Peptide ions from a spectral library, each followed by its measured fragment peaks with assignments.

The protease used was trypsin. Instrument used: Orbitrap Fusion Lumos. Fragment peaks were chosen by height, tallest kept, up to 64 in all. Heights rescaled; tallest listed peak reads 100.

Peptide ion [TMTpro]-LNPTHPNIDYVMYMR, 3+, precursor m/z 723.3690
mass 110.071 | intensity 69 | annotation immonium H; mass 175.118 | intensity 16 | annotation y1; mass 212.103 | intensity 29 | annotation int NP; mass 226.817 | intensity 20; mass 226.832 | intensity 5;
mass 233.180 | intensity 5; mass 235.119 | intensity 4 | annotation int HP; mass 289.133 | intensity 6 | annotation y2-NH3; mass 305.215 | intensity 8 | annotation whole tag; mass 325.186 | intensity 8 | annotation int PNI;
mass 334.209 | intensity 4; mass 342.721 | intensity 8; mass 343.217 | intensity 4; mass 348.206 | intensity 6; mass 356.718 | intensity 8;
mass 390.302 | intensity 7 | annotation a1; mass 418.297 | intensity 38 | annotation b1; mass 423.186 | intensity 8 | annotation y6-NH3²⁺; mass 425.247 | intensity 8 | annotation b5-H2O²⁺; mass 434.252 | intensity 6 | annotation b5²⁺;
mass 440.213 | intensity 14 | annotation int PNID; mass 452.193 | intensity 5 | annotation y3-NH3; mass 468.275 | intensity 7; mass 469.221 | intensity 8 | annotation y3; mass 504.347 | intensity 5 | annotation a2;
mass 515.329 | intensity 21; mass 531.404 | intensity 37; mass 532.340 | intensity 100 | annotation b2; mass 539.800 | intensity 7 | annotation b7²⁺; mass 567.345 | intensity 5;
mass 575.282 | intensity 4; mass 600.262 | intensity 13 | annotation y4; mass 603.276 | intensity 6 | annotation int PNIDY; mass 629.393 | intensity 10 | annotation b3; mass 651.302 | intensity 6 | annotation y10²⁺;
mass 653.855 | intensity 9 | annotation b9²⁺; mass 686.412 | intensity 15; mass 699.330 | intensity 18 | annotation y5; mass 702.446 | intensity 15 | annotation a4; mass 712.430 | intensity 31 | annotation b4-H2O;
mass 730.440 | intensity 65 | annotation b4; mass 735.890 | intensity 8; mass 839.504 | intensity 16 | annotation a5; mass 862.393 | intensity 53 | annotation y6; mass 867.499 | intensity 14 | annotation b5;
mass 879.479 | intensity 4; mass 930.489 | intensity 7; mass 931.489 | intensity 14; mass 977.420 | intensity 32 | annotation y7; mass 978.545 | intensity 6;
mass 1004.479 | intensity 7; mass 1004.982 | intensity 10; mass 1090.504 | intensity 19 | annotation y8; mass 1141.608 | intensity 4; mass 1187.524 | intensity 6 | annotation y9-NH3;
mass 1204.546 | intensity 25 | annotation y9; mass 1267.655 | intensity 4; mass 1284.684 | intensity 32; mass 1285.682 | intensity 59; mass 1289.688 | intensity 10 | annotation b9-NH3;
mass 1301.599 | intensity 95 | annotation y10; mass 1438.661 | intensity 7 | annotation y11; mass 1439.656 | intensity 10 | annotation y11 isotope; mass 1637.756 | intensity 5
Confidence in the match: 0.99

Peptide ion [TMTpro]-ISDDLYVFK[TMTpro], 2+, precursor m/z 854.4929
mass 226.813 | intensity 97; mass 226.830 | intensity 98; mass 229.092 | intensity 18; mass 230.169 | intensity 24; mass 232.176 | intensity 23;
mass 233.180 | intensity 45; mass 288.202 | intensity 59; mass 305.213 | intensity 68 | annotation whole tag; mass 322.705 | intensity 15; mass 323.225 | intensity 41;
mass 340.161 | intensity 34; mass 347.198 | intensity 20; mass 376.251 | intensity 52; mass 388.287 | intensity 33; mass 390.302 | intensity 21 | annotation a1;
mass 404.282 | intensity 19; mass 418.298 | intensity 98 | annotation b1; mass 451.318 | intensity 100 | annotation y1; mass 462.732 | intensity 14; mass 471.769 | intensity 15;
mass 528.206 | intensity 18; mass 545.288 | intensity 14; mass 546.356 | intensity 46; mass 552.366 | intensity 22; mass 580.361 | intensity 30;
mass 586.389 | intensity 28; mass 598.386 | intensity 46 | annotation y2; mass 614.358 | intensity 18; mass 620.355 | intensity 28 | annotation b3; mass 635.403 | intensity 42;
mass 653.413 | intensity 28; mass 657.424 | intensity 27; mass 679.429 | intensity 17; mass 693.390 | intensity 21; mass 697.453 | intensity 33 | annotation y3;
mass 723.402 | intensity 14; mass 735.384 | intensity 43 | annotation b4; mass 739.393 | intensity 20; mass 786.469 | intensity 16; mass 818.466 | intensity 25;
mass 826.428 | intensity 14; mass 848.466 | intensity 28 | annotation b5; mass 860.518 | intensity 32 | annotation y4; mass 947.505 | intensity 17; mass 973.603 | intensity 15 | annotation y5;
mass 1011.525 | intensity 53 | annotation b6; mass 1084.938 | intensity 16; mass 1085.262 | intensity 21; mass 1085.596 | intensity 22; mass 1088.622 | intensity 15 | annotation y6;
mass 1105.650 | intensity 14; mass 1110.594 | intensity 53 | annotation b7; mass 1128.647 | intensity 15; mass 1201.142 | intensity 20; mass 1203.650 | intensity 15 | annotation y7;
mass 1290.685 | intensity 17 | annotation y8; mass 1292.641 | intensity 46; mass 1546.320 | intensity 15; mass 1546.832 | intensity 44; mass 1547.840 | intensity 55;
mass 1549.797 | intensity 18; mass 1551.857 | intensity 25; mass 1552.837 | intensity 16; mass 1553.829 | intensity 26
Confidence in the match: 0.99